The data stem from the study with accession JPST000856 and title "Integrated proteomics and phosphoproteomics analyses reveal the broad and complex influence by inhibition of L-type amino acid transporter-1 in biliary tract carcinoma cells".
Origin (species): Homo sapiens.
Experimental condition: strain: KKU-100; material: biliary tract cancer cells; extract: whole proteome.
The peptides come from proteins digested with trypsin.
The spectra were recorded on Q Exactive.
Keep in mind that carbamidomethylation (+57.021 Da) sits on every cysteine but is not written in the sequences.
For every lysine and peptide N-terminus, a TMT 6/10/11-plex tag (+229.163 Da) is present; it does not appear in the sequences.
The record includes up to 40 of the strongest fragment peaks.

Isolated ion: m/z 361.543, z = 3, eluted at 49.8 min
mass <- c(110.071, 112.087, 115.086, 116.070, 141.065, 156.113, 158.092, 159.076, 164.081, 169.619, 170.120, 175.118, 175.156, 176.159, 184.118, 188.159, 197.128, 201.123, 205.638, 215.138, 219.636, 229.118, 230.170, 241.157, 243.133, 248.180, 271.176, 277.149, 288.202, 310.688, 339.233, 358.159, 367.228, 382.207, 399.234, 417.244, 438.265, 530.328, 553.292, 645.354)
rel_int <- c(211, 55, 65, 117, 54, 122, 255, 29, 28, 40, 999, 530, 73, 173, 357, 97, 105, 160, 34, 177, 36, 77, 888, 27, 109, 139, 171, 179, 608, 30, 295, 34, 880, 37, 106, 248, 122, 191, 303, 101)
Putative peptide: HADLEIR 99%
Molecular formula: C44[13C]4H80N13[15N]O14 | Calculated mass: 1081.6083 Da | Cleavages seen: 6 of 6 | Protein match: Major vault protein (MVP, Q14764) | Residues: 85-91 | Protein's organism: Homo sapiens | Order taken from the database: none
Labelled peaks: {"230.170": "tag ion", "367.228": "b1", "288.202": "y2", "175.118": "y1", "184.118": "b1²⁺", "553.292": "b3", "339.233": "a1", "158.092": "y1-NH3", "417.244": "y3", "110.071": "immonium H", "530.328": "y4", "277.149": "b3²⁺", "215.138": "internal LE-CO", "271.176": "y2-NH3", "201.123": "internal DL-CO", "438.265": "b2", "243.133": "internal LE", "399.234": "y3-H2O", "645.354": "y5", "229.118": "internal DL", "112.087": "immonium R-NH3", "219.636": "b2²⁺", "358.159": "internal DLE"}